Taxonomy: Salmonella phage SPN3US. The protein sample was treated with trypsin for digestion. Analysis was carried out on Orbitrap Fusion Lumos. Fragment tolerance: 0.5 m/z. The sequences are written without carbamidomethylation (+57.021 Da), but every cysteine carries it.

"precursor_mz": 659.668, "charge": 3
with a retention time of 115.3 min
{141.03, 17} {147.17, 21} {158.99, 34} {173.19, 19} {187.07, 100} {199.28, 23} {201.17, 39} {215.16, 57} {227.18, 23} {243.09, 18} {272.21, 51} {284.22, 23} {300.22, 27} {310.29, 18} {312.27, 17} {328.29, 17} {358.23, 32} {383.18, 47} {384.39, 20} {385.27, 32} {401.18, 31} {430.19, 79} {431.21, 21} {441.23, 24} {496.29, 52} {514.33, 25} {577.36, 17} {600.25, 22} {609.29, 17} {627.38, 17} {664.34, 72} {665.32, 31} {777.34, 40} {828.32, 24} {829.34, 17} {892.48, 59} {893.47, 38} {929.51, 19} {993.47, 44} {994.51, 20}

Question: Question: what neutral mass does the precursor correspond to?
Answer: 1975.982 Da, which is the difference m/z − 1.00728 multiplied by 3.

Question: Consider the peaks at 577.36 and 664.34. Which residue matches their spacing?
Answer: Peak-to-peak difference 86.98; matches serine (S), residue mass 87.03.

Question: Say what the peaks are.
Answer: 147.17 y1, 430.19 y3, 577.36 y4, 664.34 y5, 777.34 y6, 892.48 y7, 993.47 y8, 187.07 b2, 300.22 b3, 401.18 b4, 514.33 b5, 627.38 b6, 383.18 b4-18, 496.29 b5-18, 609.29 b6-18, 272.21 a3, 431.21 y3 isotope, 665.32 y5 isotope, 893.47 y7 isotope, 994.51 y8 isotope

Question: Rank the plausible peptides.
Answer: GELTIIEDLTDLSM[+15.9949]PWK
Estimated probability: 99%

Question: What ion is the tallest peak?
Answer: The ion b2 gives the peak at m/z 187.07; it corresponds to the first 2 residues (GE), charge 1+.

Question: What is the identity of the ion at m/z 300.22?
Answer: m/z: 300.22 | Ion: b3 | Description: the first 3 residues (GEL), charge 1+

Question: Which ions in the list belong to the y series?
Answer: y1, y3, y4, y5, y6, y7 and y8.

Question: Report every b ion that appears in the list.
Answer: b2, b3, b4, b5 and b6.